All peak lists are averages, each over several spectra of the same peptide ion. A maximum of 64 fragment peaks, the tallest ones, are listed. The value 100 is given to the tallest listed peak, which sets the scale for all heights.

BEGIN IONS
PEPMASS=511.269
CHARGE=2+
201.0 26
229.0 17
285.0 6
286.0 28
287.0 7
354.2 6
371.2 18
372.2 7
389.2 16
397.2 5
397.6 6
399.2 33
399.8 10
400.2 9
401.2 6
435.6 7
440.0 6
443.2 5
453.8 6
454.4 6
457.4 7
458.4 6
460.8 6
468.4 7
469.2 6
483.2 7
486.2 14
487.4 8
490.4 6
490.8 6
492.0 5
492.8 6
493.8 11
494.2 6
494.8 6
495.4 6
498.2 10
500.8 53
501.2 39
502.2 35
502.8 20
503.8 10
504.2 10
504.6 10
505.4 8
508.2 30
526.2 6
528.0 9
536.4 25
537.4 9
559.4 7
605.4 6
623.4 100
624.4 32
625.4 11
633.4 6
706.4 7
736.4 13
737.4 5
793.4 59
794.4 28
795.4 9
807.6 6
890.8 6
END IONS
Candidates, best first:
* DLGLSFNQK | 0.99
Chemical formula: C45H72N12O15
Calculated monoisotopic mass: 1020.5240 Da
Explained intensity: 48%
Stretches of unproven order: N7-K9
Fragment matches: y_5 = 623.4, y_7 = 793.4, b_4 = 399.2, y_5 isotope = 624.4, b_3 = 286.0, y_7 isotope = 794.4, a_2 = 201.0, y_4 = 536.4, y_3-H2O or a_4 = 371.2, b_2 = 229.0, y_3 = 389.2, b_5 = 486.2, y_6 = 736.4, y_4 isotope = 537.4, b_6 = 633.4, y_8++ = 453.8, y_7++ = 397.2, y_6 isotope = 737.4

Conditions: The origin of the sample is Danio rerio. Peptides were fragmented with CID. Fragment m/z values are accurate only to about 0.5.